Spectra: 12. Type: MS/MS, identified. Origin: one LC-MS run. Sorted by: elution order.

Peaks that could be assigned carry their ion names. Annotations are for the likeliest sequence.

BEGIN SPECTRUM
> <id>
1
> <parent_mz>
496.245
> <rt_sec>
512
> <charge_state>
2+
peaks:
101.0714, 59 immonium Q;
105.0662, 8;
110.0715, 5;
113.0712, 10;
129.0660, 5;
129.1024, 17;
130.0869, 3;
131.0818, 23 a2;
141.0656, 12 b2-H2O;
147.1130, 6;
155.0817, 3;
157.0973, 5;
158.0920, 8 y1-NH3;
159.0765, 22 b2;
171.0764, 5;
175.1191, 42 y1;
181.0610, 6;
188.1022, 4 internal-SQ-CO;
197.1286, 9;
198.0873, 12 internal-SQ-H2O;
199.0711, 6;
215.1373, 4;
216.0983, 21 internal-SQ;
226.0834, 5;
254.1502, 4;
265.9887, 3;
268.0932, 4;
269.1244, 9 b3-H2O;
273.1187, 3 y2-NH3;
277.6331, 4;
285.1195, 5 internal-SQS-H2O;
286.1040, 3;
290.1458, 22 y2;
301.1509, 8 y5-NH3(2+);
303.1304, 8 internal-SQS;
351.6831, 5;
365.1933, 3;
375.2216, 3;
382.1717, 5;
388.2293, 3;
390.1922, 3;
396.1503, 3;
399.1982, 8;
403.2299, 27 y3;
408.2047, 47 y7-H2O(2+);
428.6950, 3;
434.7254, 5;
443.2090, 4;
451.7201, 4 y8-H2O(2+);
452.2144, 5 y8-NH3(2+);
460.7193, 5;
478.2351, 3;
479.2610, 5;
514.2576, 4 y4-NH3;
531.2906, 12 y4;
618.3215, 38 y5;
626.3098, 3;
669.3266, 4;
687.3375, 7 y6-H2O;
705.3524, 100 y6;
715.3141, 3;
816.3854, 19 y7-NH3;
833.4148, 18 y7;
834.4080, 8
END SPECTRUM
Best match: ASQSSQLDR 99%
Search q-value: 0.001
Taxon: Salmo salar
Precursor neutral mass: 990.475 Da

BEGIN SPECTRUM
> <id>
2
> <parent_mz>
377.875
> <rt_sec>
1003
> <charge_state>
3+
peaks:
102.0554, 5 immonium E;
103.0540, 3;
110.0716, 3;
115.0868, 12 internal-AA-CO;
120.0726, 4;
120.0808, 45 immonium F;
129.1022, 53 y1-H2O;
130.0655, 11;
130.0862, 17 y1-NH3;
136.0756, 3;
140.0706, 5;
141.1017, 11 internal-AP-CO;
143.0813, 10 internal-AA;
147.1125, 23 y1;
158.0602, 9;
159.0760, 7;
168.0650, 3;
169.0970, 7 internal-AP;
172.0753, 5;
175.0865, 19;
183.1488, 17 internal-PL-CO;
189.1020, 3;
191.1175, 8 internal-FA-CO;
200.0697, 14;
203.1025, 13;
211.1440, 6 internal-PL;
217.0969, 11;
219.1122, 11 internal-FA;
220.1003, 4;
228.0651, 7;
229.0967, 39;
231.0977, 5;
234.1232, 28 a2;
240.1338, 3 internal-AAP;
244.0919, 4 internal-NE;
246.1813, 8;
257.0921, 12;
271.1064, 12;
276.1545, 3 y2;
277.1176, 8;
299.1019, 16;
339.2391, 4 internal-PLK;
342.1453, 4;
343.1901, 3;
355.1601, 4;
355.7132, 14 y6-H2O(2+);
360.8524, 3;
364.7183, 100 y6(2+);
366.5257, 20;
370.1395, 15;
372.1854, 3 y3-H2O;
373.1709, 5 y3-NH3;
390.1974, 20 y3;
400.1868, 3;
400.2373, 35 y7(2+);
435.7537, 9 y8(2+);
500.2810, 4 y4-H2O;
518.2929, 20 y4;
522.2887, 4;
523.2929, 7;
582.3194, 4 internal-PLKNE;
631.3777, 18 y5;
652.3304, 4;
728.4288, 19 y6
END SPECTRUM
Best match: NFAAPLKNEK 99%
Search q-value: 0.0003
Taxon: Salmo salar
Precursor neutral mass: 1130.603 Da

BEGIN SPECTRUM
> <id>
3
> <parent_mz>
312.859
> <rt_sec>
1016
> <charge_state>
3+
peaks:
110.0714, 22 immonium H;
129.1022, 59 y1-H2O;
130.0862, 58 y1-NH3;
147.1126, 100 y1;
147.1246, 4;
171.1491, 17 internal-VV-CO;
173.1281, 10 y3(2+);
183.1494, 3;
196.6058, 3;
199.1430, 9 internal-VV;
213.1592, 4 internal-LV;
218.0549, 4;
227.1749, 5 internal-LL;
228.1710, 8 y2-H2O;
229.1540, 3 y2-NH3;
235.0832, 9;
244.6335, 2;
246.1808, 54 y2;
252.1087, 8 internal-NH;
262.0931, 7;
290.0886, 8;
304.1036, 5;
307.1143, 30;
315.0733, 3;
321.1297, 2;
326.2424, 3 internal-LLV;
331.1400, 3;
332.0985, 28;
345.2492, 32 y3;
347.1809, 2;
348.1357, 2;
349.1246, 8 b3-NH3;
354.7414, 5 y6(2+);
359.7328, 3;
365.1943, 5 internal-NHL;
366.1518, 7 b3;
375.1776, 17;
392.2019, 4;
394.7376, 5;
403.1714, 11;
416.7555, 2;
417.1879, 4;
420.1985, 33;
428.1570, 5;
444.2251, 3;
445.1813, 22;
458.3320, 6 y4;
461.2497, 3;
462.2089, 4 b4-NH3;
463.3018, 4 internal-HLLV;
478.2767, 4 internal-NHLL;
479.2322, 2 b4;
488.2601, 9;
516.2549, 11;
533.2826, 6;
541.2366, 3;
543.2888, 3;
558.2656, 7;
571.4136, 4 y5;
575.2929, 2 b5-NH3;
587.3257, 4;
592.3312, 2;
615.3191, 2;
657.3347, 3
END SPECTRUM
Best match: NNHLLVVK 99%
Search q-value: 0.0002
Taxon: Salmo salar
Precursor neutral mass: 935.555 Da

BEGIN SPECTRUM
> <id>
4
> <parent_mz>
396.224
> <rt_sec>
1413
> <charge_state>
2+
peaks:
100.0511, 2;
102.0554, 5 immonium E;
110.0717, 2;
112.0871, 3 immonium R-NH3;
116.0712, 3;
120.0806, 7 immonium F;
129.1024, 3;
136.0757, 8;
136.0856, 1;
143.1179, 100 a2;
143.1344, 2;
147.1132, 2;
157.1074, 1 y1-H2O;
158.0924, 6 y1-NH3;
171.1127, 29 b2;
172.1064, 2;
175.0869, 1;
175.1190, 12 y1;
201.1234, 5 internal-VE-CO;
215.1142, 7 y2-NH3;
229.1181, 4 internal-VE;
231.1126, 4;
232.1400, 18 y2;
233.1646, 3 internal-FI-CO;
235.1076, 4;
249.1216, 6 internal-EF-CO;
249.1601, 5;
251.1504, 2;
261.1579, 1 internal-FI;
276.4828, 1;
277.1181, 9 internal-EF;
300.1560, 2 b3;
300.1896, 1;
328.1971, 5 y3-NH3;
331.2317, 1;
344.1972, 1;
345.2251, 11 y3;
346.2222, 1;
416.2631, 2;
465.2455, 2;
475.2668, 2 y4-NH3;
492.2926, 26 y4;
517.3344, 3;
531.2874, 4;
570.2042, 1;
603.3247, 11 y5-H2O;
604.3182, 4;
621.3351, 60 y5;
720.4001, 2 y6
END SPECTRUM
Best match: AVEFIGR 99%
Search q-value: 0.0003
Taxon: Salmo salar
Precursor neutral mass: 790.433 Da

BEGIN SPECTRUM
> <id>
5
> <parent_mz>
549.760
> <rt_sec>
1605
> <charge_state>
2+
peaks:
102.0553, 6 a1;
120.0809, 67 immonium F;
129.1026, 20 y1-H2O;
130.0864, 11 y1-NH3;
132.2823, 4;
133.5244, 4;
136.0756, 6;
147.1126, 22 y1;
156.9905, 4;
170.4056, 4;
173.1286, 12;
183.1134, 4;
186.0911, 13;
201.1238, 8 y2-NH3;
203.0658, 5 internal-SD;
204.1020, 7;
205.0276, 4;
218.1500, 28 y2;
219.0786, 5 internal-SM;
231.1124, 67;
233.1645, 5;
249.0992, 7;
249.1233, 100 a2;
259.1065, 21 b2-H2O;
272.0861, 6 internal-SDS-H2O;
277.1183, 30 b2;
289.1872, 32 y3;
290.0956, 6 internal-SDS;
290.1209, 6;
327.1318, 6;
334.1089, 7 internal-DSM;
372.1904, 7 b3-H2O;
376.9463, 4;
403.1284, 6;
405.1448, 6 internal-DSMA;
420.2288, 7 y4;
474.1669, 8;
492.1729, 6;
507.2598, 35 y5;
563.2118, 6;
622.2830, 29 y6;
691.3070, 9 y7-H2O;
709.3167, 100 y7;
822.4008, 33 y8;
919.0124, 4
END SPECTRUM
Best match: EFLSDSMAAK 99%
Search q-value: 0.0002
Taxon: Salmo salar
Precursor neutral mass: 1097.505 Da

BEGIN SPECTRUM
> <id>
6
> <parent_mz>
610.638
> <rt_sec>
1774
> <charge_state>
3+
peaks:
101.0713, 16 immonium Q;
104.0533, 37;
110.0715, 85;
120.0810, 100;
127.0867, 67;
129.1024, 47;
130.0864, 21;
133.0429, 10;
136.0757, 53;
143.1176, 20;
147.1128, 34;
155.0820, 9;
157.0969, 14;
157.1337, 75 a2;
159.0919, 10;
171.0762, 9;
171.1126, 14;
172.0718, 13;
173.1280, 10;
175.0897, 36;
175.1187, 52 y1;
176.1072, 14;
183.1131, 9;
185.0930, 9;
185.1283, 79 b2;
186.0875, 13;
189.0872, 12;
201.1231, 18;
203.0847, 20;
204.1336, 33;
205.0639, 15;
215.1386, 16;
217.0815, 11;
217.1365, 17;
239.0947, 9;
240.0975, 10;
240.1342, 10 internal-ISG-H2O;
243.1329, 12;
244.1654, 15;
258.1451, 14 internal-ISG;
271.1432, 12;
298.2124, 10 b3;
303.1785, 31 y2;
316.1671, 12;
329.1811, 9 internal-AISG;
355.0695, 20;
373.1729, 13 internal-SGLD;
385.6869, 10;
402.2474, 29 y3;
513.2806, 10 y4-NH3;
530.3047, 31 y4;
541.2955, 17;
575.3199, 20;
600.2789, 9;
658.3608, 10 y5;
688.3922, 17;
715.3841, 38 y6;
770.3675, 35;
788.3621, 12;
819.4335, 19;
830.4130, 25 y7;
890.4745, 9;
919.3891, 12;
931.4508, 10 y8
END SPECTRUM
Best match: LAISGLDDNTDGQQVQR 99%
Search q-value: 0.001
Taxon: Salmo salar
Precursor neutral mass: 1828.892 Da

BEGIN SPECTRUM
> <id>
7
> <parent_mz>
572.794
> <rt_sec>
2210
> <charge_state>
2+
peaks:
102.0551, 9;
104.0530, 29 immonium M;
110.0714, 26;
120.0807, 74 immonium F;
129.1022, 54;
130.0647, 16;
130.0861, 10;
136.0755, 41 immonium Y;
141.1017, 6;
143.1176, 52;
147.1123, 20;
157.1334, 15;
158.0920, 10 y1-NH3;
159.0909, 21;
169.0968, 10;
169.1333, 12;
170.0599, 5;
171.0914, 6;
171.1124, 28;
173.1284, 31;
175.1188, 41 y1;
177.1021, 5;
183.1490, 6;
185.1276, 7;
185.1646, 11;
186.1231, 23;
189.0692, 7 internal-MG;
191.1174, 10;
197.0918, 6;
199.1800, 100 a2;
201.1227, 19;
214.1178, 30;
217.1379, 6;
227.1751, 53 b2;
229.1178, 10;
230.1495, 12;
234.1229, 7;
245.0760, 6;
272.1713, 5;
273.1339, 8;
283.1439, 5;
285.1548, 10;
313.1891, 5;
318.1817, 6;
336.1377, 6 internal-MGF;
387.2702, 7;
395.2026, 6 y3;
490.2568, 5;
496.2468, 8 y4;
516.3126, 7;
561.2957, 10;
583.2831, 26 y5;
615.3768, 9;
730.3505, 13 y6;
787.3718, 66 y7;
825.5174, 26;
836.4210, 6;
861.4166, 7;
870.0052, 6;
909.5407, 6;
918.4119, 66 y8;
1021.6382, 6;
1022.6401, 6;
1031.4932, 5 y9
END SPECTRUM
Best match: LLMGFSTYGR 99%
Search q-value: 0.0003
Taxon: Salmo salar
Precursor neutral mass: 1143.573 Da

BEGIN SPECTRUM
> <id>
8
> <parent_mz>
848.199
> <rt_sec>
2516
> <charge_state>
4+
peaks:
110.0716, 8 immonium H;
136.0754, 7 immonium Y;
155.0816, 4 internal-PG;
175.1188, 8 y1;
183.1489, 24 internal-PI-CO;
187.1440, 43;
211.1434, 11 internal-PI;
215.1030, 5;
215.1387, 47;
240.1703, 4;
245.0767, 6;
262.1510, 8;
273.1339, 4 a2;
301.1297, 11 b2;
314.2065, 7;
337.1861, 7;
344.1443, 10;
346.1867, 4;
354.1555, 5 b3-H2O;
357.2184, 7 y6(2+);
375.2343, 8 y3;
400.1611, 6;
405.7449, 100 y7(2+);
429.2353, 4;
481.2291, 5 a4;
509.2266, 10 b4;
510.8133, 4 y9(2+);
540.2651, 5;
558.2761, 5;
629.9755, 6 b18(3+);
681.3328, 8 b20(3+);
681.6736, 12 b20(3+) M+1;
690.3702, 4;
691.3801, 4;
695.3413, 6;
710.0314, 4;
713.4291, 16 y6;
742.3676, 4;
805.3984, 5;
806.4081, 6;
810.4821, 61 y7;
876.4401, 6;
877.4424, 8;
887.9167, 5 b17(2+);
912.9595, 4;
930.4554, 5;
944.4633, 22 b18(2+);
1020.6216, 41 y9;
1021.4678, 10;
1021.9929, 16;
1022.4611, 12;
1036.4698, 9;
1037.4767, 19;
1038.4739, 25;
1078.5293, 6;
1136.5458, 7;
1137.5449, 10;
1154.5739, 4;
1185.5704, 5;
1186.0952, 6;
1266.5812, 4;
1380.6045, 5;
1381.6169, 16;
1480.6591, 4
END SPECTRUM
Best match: HYAHPIAM(+15.99)DSLLTGHGGLPGISGAPLPPIQTVR 90%
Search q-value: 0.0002
Taxon: Salmo salar
Precursor neutral mass: 3388.767 Da
Apparently also in the isolation window: TLVDEVC(+57.02)ADESVLSR/2 at m/z 846.91, with b2 215.1387, y2 262.1510, b3 314.2065, b4 429.2353, b5 558.2761, y7 805.3984, y8 876.4401, y9 1036.4698

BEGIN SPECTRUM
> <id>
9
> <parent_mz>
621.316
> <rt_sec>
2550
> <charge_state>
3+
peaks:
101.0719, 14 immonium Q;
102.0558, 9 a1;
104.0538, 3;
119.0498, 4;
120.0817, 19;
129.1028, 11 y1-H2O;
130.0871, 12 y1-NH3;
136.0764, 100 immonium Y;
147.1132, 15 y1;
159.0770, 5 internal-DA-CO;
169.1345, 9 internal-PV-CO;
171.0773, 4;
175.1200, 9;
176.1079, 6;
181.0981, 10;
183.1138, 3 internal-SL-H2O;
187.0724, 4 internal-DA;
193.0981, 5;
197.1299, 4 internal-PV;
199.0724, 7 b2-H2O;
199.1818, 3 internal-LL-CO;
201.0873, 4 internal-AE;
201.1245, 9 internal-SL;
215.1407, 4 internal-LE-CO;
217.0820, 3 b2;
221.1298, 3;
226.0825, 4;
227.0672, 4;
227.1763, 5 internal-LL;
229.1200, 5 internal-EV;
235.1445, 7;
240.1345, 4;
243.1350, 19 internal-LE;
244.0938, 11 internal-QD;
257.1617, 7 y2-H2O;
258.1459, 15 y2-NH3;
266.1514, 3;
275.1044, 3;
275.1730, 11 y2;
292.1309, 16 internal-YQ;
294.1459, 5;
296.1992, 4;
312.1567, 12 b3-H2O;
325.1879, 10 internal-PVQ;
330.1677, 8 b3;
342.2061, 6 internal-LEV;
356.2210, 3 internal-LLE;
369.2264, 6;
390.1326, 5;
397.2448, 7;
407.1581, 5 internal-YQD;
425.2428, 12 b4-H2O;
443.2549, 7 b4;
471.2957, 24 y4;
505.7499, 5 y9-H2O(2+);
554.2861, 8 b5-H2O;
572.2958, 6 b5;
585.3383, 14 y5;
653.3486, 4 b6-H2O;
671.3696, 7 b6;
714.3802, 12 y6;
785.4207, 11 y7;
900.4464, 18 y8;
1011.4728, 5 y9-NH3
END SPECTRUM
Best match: ESLLEVYQDAENPVQK 90%
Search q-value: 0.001
Taxon: Salmo salar
Precursor neutral mass: 1860.926 Da

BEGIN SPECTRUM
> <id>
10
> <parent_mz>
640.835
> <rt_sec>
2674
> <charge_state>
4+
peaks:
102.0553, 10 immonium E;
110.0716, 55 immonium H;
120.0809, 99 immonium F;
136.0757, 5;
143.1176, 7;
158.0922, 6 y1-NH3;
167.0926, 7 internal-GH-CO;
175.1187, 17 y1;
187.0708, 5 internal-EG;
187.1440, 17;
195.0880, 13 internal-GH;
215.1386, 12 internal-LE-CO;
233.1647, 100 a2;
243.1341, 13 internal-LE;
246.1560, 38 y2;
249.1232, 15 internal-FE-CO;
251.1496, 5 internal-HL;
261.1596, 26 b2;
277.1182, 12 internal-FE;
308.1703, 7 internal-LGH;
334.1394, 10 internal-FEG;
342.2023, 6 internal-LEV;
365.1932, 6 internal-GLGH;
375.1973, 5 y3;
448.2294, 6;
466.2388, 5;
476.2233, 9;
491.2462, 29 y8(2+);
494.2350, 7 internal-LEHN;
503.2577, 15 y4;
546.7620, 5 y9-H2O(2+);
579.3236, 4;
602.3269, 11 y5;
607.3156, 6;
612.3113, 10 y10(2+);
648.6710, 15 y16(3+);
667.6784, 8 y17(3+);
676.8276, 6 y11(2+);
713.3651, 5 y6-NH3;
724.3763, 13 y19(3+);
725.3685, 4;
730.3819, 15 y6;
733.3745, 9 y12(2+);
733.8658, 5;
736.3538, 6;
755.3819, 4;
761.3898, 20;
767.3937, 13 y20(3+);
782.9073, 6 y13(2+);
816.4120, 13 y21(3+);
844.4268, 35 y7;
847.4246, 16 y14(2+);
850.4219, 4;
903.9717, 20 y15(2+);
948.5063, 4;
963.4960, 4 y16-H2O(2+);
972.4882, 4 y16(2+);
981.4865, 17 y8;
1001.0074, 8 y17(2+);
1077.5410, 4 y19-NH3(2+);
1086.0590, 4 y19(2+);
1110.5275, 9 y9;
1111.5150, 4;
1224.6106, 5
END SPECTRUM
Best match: IFEGLGHLEVLELEHNQVQEAR 99%
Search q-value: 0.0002
Precursor neutral mass: 2559.311 Da

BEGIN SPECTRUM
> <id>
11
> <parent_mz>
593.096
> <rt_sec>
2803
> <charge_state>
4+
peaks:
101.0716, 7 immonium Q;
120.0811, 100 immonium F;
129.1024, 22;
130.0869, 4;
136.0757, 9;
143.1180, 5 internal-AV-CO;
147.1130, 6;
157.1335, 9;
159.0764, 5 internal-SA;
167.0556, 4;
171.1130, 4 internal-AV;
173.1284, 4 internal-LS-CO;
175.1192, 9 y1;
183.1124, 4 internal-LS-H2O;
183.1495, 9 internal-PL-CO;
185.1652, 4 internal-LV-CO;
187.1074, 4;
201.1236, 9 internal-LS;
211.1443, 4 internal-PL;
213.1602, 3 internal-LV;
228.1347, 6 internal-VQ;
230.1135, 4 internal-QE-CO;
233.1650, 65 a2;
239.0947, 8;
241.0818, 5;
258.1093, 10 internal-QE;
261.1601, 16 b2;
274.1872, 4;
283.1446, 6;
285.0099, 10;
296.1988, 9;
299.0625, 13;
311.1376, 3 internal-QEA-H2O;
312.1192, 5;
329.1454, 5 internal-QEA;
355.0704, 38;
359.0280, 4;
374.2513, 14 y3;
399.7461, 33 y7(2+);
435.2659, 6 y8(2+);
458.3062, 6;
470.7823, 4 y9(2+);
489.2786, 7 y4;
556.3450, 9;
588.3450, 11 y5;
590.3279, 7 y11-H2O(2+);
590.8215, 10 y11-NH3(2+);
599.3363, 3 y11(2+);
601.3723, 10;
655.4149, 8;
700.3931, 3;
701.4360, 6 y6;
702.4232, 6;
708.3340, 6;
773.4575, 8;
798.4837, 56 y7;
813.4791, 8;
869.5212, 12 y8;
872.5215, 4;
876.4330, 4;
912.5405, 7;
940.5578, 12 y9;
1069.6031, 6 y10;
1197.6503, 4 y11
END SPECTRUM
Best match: FLSAVKIGSGLVQEAAPLVDKAR 99%
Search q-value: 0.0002
Precursor neutral mass: 2368.355 Da

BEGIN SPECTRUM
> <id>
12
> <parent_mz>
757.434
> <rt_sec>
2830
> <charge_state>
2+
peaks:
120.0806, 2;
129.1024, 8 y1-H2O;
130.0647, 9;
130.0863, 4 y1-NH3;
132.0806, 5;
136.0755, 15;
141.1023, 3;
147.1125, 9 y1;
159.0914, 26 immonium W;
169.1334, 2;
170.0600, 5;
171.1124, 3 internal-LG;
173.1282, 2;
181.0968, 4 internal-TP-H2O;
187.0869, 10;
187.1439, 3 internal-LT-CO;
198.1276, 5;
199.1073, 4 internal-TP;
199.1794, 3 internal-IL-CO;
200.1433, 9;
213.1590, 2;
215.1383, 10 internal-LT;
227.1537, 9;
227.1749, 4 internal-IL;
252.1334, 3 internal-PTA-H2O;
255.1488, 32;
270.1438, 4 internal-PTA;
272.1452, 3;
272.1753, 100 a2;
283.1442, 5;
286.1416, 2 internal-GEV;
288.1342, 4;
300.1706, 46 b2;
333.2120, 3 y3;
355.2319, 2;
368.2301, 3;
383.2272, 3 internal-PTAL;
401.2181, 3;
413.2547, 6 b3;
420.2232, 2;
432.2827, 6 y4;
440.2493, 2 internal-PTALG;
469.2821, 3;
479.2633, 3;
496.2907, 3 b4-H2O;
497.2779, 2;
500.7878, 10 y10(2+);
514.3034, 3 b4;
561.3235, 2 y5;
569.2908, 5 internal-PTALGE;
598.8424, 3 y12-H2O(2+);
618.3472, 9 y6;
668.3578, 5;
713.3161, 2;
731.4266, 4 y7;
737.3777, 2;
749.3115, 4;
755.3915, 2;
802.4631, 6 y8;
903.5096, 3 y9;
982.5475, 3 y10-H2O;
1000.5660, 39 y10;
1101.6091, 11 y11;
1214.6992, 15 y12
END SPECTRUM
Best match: WILTPTALGEVSVK 99%
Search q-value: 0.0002
Precursor neutral mass: 1512.853 Da

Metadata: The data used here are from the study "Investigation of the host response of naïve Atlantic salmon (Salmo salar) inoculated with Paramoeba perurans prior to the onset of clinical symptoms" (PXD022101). The sample was sourced from Salmo salar. Sample conditions: material: blood serum. Proteins were subjected to digestion with trypsin. The fragmentation method was HCD, and the measurements were made on Q Exactive.